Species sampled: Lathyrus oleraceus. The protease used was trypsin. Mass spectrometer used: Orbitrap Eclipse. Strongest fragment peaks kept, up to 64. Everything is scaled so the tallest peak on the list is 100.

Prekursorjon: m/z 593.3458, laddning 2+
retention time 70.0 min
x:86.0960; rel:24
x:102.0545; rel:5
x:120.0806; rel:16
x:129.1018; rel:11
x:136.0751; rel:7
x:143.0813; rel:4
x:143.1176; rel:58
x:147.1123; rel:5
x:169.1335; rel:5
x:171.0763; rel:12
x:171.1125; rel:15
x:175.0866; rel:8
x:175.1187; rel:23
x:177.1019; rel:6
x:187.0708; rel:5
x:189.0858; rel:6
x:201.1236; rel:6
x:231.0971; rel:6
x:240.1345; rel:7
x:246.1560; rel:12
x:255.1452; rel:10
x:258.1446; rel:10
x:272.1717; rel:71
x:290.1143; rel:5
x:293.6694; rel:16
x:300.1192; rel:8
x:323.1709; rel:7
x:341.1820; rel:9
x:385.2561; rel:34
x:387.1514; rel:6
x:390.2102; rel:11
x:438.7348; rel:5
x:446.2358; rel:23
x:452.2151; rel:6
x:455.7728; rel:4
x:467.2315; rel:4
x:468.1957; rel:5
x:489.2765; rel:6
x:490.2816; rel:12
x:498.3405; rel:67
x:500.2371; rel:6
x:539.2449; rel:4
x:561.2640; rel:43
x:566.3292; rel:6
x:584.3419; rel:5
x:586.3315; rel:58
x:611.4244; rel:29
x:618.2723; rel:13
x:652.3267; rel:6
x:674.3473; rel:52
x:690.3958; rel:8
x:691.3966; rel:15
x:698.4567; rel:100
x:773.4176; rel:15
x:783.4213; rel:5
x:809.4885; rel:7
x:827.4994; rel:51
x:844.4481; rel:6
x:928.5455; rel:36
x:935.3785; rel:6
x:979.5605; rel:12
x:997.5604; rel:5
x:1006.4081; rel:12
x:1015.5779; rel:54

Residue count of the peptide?
The peptide is 11 residues long.

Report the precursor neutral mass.
Result 1184.677 Da; calc: (m/z − 1.00728) × 2.

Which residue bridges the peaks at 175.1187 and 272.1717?
Taking the difference yields 97.0530, in agreement with proline (P), residue mass 97.0528.

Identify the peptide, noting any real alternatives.
  ATSDLSLLLPR	very high, 99%

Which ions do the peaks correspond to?
y6 698.4567; y2 272.1717; y4 498.3405; y3 385.2561; y5 611.4244; imm. L/I 86.0960; y1 175.1187; y2-17 255.1452; prec-18^2 584.3419; b8-18 783.4213

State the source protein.
Uncharacterized protein (KIW84_066009, A0A9D4WGZ2, Pisum sativum), residues 2 to 12.

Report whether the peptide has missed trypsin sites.
The peptide contains none.

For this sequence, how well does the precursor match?
m/z (calc) = 593.3455; error = +0.5 ppm.